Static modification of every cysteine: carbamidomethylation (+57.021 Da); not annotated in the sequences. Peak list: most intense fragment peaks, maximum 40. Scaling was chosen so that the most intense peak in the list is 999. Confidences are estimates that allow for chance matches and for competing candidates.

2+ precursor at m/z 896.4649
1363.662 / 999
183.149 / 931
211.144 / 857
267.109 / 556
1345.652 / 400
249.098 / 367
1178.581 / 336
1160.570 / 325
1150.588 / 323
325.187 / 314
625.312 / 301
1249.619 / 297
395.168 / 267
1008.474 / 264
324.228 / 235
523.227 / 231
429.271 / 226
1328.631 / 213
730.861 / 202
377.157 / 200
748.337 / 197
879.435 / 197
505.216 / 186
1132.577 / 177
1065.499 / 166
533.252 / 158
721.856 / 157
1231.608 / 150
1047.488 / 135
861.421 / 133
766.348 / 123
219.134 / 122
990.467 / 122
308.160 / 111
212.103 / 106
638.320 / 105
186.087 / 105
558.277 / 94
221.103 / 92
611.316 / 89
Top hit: EHQQKDLEGLANPIIS
Match confidence: 99%
PTMs: none; Monoisotopic mass: 1790.9163 Da; Precursor error: -0.6 ppm; Share of listed intensity explained: 92%; Cleavages seen: 12 of 15; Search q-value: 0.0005; From protein: Heat shock protein hsp-1 (hsp-1, P09446); Protein positions: 594-609; Protein's organism: Caenorhabditis elegans; Observed mass: 1790.915 Da; Peptide ends: one end was not made by the enzyme
Labelled peaks: PI-28 internal (183.15), AN internal (186.09), PI internal (211.14), NP internal (212.10), y2 (219.13), b2-18 (249.10), b2 (267.11), PII internal (324.23), NPI internal (325.19), b3-18 (377.16), b3 (395.17), y4 (429.27), b4-18 (505.22), b4 (523.23), b9^2 (533.25), b11^2 (625.31), b13-18^2 (721.86), b13^2 (730.86), b6-18 (748.34), b6 (766.35), b7-18 (861.42), b7 (879.44), b8-18 (990.47), b8 (1008.47), b9-18 (1047.49), b9 (1065.50), a10 (1150.59), b10-18 (1160.57), b10 (1178.58), b11-18 (1231.61), b11 (1249.62), b12-18 (1345.65), b12 (1363.66)

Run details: Species sampled: Caenorhabditis elegans. Cleavage enzyme: chymotrypsin.